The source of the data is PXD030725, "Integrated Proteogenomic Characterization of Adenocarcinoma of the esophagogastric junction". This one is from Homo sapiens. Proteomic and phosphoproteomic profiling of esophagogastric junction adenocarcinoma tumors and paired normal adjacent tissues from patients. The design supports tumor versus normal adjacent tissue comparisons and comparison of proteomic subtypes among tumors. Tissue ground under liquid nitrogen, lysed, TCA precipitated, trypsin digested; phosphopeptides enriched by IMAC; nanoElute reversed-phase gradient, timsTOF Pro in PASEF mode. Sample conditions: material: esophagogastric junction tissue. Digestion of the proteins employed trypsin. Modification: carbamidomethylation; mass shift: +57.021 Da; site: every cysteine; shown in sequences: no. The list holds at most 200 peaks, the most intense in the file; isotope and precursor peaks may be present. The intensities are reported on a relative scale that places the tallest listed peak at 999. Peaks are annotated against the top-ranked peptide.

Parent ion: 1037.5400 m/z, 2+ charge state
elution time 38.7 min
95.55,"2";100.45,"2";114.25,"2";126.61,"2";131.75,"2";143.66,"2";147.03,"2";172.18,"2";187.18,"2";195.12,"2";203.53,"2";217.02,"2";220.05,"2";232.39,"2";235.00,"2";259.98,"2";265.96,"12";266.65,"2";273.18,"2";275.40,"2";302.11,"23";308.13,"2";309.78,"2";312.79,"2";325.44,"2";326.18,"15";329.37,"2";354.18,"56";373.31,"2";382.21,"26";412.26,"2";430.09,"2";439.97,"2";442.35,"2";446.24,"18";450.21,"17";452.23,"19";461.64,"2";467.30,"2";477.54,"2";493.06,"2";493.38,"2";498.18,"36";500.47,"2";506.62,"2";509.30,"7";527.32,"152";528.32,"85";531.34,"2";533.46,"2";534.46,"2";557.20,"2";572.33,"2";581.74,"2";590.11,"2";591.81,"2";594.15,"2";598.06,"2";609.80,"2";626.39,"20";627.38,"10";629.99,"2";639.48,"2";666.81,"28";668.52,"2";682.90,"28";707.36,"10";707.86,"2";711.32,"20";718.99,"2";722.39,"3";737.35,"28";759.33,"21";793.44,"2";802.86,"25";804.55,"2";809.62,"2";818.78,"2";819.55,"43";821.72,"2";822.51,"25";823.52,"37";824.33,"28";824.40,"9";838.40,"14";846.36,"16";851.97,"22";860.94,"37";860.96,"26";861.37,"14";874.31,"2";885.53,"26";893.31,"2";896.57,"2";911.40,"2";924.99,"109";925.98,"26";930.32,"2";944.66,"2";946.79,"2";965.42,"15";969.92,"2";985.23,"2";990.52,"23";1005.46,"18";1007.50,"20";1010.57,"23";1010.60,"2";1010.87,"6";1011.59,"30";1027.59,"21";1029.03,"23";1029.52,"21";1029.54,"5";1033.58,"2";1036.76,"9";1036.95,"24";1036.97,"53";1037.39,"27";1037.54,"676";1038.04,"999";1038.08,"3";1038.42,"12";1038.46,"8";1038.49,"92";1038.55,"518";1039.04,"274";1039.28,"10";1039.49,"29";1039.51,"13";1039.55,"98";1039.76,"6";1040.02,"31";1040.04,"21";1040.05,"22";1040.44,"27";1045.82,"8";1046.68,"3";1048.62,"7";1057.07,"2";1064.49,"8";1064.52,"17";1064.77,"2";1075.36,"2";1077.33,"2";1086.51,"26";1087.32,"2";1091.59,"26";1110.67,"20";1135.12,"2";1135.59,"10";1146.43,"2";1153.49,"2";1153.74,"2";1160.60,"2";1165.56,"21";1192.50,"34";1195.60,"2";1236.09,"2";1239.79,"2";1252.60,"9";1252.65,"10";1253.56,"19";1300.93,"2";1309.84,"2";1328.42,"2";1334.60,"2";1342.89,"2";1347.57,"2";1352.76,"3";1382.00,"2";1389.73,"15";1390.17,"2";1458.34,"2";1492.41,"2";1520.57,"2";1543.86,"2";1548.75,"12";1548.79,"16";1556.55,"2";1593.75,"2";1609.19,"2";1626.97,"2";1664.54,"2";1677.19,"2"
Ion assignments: 527.32 y5, 626.39 y6 +V, 822.51 y8 +PV, 1010.57 y10 +TS, 860.96 y16++, 924.99 y17++ +Q, 354.18 b3 +PQQ, 707.36 b6 +PQQ, 965.42 b8 +EE, 1064.49 b9 +V, 1165.56 b10 +T, 1252.60 b11 +S, 412.26 y4-H2O, 509.30 y5-H2O, 326.18 a3, 1029.03 precursor-NH3++, 1037.54 precursor++, 528.32 y5 13C, 1038.04 precursor++ 13C
Possible identities: {"PQQPQQEEVTSPVVPPSVK": 0.99}
Modified residues: none
Theoretical neutral mass: 2073.0742 Da
Precursor error: -4.2 ppm
Bonds covered: 9 of 18
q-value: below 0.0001
Protein match: Nuclear receptor-binding protein (NRBP1, Q9UHY1)
Organism: Homo sapiens
Observed mass: 2073.065 Da
Order taken from the database: P1-Q2, P4-Q6, P12-V13, P15-K19